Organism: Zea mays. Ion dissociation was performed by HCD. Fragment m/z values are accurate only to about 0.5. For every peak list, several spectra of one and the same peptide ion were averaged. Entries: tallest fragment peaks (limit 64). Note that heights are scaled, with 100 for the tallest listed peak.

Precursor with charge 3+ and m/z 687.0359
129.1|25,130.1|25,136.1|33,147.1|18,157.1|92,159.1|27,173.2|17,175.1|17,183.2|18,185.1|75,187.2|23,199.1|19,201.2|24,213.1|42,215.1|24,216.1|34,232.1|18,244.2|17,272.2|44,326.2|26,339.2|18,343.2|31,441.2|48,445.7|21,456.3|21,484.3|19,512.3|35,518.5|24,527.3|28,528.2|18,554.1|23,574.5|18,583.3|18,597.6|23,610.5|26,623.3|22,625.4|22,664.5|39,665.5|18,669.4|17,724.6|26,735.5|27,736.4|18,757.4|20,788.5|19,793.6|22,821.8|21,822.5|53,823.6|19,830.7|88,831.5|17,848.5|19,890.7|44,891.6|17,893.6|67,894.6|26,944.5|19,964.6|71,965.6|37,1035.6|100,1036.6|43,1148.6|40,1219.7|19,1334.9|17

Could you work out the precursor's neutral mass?
2058.086 Da. Working: subtract the proton mass 1.00728 from the m/z, then multiply by 3.

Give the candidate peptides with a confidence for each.
ALSQPDLDALAAASAHALAPR
ID confidence: 99%
Could also be: none found

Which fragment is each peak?
m/z 175.1: y1
m/z 343.2: y3
m/z 456.3: y4
m/z 527.3: y5
m/z 664.5: y6
m/z 735.5: y7
m/z 822.5: y8
m/z 893.6: y9
m/z 964.6: y10
m/z 1035.6: y11
m/z 518.5: y11^2+
m/z 1148.6: y12
m/z 1219.7: y13
m/z 445.7: y14^3+
m/z 724.6: y15^2+
m/z 830.7: y17^2+
m/z 554.1: y17^3+
m/z 185.1: b2
m/z 326.2: y3-NH3
m/z 793.6: b17-H2O^2+
m/z 244.2: a3
m/z 157.1: y1-H2O or a2
m/z 272.2: y2 or b3
m/z 610.5: y13^2+ or b13-H2O^2+
m/z 665.5: y6 isotope
m/z 823.6: y8 isotope
m/z 965.6: y10 isotope
m/z 1036.6: y11 isotope